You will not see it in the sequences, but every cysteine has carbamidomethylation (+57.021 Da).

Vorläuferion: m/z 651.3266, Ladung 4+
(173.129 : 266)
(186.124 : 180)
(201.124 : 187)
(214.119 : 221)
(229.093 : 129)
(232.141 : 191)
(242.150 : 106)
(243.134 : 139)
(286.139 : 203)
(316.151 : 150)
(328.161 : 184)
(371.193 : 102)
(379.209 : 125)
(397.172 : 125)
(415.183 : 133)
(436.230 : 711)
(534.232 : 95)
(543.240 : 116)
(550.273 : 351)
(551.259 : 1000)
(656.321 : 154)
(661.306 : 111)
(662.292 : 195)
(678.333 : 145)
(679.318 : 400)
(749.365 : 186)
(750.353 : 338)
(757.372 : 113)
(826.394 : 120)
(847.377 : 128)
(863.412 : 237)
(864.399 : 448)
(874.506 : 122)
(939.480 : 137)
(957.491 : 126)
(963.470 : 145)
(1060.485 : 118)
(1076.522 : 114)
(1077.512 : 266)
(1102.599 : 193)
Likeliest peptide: GDLEQLTSLLQNNVNVNAQN(deam)GFGR (prob. 0.98)
Chemical formula: C109H176N34O40
Backbone bonds with an ion: 15 of 23
Measured neutral mass: 2601.277 Da
Residues the ladder does not order: G1-L3, S8-L9, L10-V14, G23-R24
Matched peaks: {"internal SL-CO": 173.129, "internal NV-CO": 186.124, "internal SL": 201.124, "internal NV": 214.119, "internal NN": 229.093, "y2": 232.141, "internal QL": 242.150, "internal LE": 243.134, "b3": 286.139, "internal NNV": 328.161, "internal LEQ": 371.193, "y3": 379.209, "b4-H2O": 397.172, "b4": 415.183, "y4": 436.230, "y5-NH3": 534.232, "b5": 543.240, "y5": 551.259, "b6": 656.321, "y6-NH3": 662.292, "y6": 679.318, "y7": 750.353, "b7": 757.372, "b8-H2O": 826.394, "y8-NH3": 847.377, "y8": 864.399, "b9-H2O": 939.480, "b9": 957.491, "y9": 963.470, "y10-NH3": 1060.485, "y10": 1077.512}

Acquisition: The biological source of the sample is Homo sapiens. The digest was prepared with trypsin. Fragmentation used: HCD.